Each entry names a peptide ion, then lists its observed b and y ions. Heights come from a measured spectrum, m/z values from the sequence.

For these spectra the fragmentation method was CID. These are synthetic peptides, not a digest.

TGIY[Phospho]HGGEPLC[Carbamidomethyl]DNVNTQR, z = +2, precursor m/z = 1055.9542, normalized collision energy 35
404.225	40	y_3
515.190	40	b_4
518.268	90	y_4
608.791	20	y_10++
617.337	50	y_5
652.249	160	b_5
709.271	90	b_6
730.333	20	y_13++
731.379	539	y_6
766.292	80	b_7
797.324	30	b_14++
798.863	150	y_14++
846.406	100	y_7
854.345	10	b_15++
895.335	759	b_8
920.378	120	y_15++
968.898	20	b_17++
976.920	60	y_16++
992.387	80	b_9
1005.430	40	y_17++
1006.437	789	y_8
1105.471	130	b_10
1119.521	20	y_9
1216.574	999	y_10
1265.502	40	b_11
1345.616	60	y_11
1380.529	380	b_12
1402.638	140	y_12
1459.659	360	y_13
1494.572	30	b_13
1593.640	70	b_14
1596.718	70	y_14
1707.683	40	b_15
1936.790	20	b_17

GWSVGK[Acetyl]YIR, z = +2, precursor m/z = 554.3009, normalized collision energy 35
175.119	120	y_1
244.108	370	b_2
288.203	130	y_2
331.140	150	b_3
339.700	20	y_5++
389.235	20	y_6++
430.208	140	b_4
432.751	120	y_7++
451.266	240	y_3
487.230	70	b_5
525.790	999	y_8++
621.372	100	y_4
657.336	110	b_6
678.393	979	y_5
777.462	340	y_6
820.399	100	b_7
864.494	919	y_7
933.483	250	b_8

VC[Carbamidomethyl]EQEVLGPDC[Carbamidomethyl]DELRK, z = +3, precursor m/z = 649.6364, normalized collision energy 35
260.106	60	b_2
389.149	60	b_3
410.703	30	y_6++
416.298	10	y_3
468.216	20	y_7++
517.208	70	b_4
545.341	260	y_4
601.795	150	y_10++
715.851	140	y_12++
745.319	30	b_6
779.880	160	y_13++
820.398	30	y_6
844.401	999	y_14++
858.403	40	b_7
915.424	30	b_8
924.417	280	y_15++
1032.478	10	y_8
1089.499	30	y_9

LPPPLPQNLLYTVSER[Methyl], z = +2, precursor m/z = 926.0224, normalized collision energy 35
308.197	10	b_3
405.209	20	y_3
518.334	30	b_5
605.325	10	y_5
667.359	30	y_11++
768.389	20	y_6
772.428	30	y_13++
820.954	999	y_14++
869.480	539	y_15++
881.473	20	y_7
994.557	10	y_8
1083.656	10	b_10
1108.600	10	y_9
1333.711	220	y_11
1446.795	20	y_12
1543.848	80	y_13
1640.901	280	y_14
1662.910	10	b_15

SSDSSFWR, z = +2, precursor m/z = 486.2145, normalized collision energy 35
175.071	329	b_2
290.098	159	b_3
298.153	11	y_4++
341.669	23	y_5++
361.198	522	y_2
377.130	204	b_4
442.698	193	y_7++
464.162	340	b_5
508.267	624	y_3
595.299	500	y_4
611.231	272	b_6
682.331	534	y_5
797.310	999	b_7
884.390	45	y_7

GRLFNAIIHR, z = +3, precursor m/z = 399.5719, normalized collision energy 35
156.593	30	y_2++
175.119	110	y_1
213.135	100	y_3++
269.677	100	y_4++
294.666	50	b_5++
305.195	30	y_5++
312.178	270	y_2
327.214	10	b_3
330.185	110	b_6++
362.217	20	y_6++
386.727	240	b_7++
425.262	999	y_3
435.751	20	y_7++
443.269	80	b_8++
474.282	30	b_4
492.293	20	y_8++
511.798	50	b_9++
538.346	180	y_4
588.325	60	b_5
609.383	30	y_5
659.362	410	b_6
772.446	80	b_7

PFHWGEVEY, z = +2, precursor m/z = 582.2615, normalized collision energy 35
182.081	100	y_1
311.124	40	y_2
377.669	60	b_6++
382.187	110	b_3
410.192	40	y_3
427.203	140	b_7++
491.725	999	b_8++
568.267	90	b_4
596.256	10	y_5
625.288	30	b_5
754.331	260	b_6
782.336	100	y_6
853.399	410	b_7
919.394	10	y_7
982.442	370	b_8

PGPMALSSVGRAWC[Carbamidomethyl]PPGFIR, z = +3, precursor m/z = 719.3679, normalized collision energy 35
252.134	20	b_3
288.203	30	y_2
343.703	80	y_6++
383.175	90	b_4
423.718	50	y_7++
435.271	30	y_3
454.212	190	b_5
492.293	20	y_4
516.758	30	y_8++
527.279	70	b_11++
552.276	40	y_9++
562.798	60	b_12++
567.296	170	b_6
589.346	90	y_5
630.327	110	y_10++
654.328	110	b_7
655.837	170	b_13++
658.838	180	y_11++
686.398	440	y_6
708.372	200	y_12++
735.853	210	b_14++
741.360	20	b_8
751.888	330	y_13++
784.379	20	b_15++
795.404	979	y_14++
832.905	80	b_16++
840.428	20	b_9
846.429	150	y_7
851.946	999	y_15++
861.416	60	b_17++
887.464	779	y_16++
897.450	50	b_10
934.950	80	b_18++
952.985	110	y_17++
991.492	50	b_19++
1001.511	380	y_18++
1030.022	450	y_19++
1032.508	40	y_8
1053.551	20	b_11
1103.546	40	y_9
1124.588	60	b_12
1310.667	20	b_13

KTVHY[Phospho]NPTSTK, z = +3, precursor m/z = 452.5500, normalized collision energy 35
147.113	20	y_1
230.150	30	b_2
233.642	50	b_4++
267.150	160	y_5++
329.218	10	b_3
335.193	120	y_3
355.157	250	b_5++
412.179	350	b_6++
436.240	150	y_4
445.686	390	y_7++
466.277	50	b_4
511.229	150	b_8++
514.216	170	y_8++
533.293	480	y_5
554.745	100	b_9++
563.750	170	y_9++
605.269	230	b_10++
614.274	999	y_10++
647.336	110	y_6
709.307	20	b_5
823.350	40	b_6
890.366	100	y_7

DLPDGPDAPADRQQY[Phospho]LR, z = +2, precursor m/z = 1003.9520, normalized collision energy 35
531.233	30	y_3
565.261	20	y_8++
595.272	20	b_6
610.781	20	b_12++
613.788	30	y_9++
649.306	370	y_10++
659.291	10	y_4
674.810	30	b_13++
706.820	70	y_11++
710.299	40	b_7
755.346	30	y_12++
781.336	30	b_8
783.857	999	y_13++
841.370	150	y_14++
860.354	30	b_15++
878.389	20	b_9
889.897	220	y_15++
916.896	40	b_16++
943.451	180	y_6
946.439	509	y_16++
949.426	90	b_10
1058.478	30	y_7
1064.453	20	b_11
1220.554	20	b_12
1226.568	60	y_9
1297.605	260	y_10
1348.613	30	b_13
1832.785	20	b_16

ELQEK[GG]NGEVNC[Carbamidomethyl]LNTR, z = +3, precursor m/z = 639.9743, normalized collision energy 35
243.134	40	b_2
276.167	60	y_2
332.166	50	y_5++
371.193	40	b_3
371.690	60	b_5++
389.187	140	y_6++
390.210	250	y_3
428.712	20	b_6++
438.721	170	y_7++
457.222	20	b_7++
500.235	50	b_4
503.294	320	y_4
521.744	30	b_8++
531.753	240	y_9++
571.278	80	b_9++
588.775	240	y_10++
628.299	999	b_10++
663.324	250	y_5
708.315	60	b_11++
709.844	340	y_11++
742.373	60	b_5
764.857	10	b_12++
774.365	210	y_12++
777.367	450	y_6
821.878	70	b_13++
838.394	230	y_13++
856.416	20	b_6
872.402	30	b_14++
876.436	160	y_7
894.937	40	y_14++
1005.478	10	y_8
1042.480	20	b_8
1062.500	30	y_9
1141.548	20	b_9